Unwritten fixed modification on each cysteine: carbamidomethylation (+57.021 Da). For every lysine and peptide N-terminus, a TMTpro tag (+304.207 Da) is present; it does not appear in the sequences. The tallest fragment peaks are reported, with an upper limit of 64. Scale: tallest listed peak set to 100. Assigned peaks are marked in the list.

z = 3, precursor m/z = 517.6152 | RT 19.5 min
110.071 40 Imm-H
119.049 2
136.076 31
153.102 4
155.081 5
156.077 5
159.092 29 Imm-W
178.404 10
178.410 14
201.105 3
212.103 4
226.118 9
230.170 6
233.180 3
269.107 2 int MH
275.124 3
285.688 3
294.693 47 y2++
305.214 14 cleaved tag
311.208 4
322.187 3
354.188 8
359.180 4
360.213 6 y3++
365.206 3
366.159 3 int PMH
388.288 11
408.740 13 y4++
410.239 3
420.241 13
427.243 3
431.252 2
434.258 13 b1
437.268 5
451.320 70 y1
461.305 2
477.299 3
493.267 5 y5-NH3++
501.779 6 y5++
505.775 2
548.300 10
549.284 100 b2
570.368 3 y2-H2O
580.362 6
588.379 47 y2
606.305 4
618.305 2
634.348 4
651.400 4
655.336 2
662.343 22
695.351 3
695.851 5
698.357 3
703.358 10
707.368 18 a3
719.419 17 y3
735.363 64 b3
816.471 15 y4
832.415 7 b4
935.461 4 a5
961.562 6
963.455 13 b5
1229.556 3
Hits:
  EDWPMHK [almost certain]
Formula: C58[13C]14H109N13[15N]4O18S
Error: +1.9 ppm
Cleavages seen: 6 of 6
Source protein: N-lysine methyltransferase SMYD2 (SMYD2, Q9NRG4)
Location: 81-87
Species: Homo sapiens
Neutral mass: 1549.824 Da
Order taken from the database: none

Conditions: The biological source of the sample is Homo sapiens. Peptides were produced with trypsin as the protease. Fragmentation by HCD; spectra measured on Orbitrap Fusion Lumos.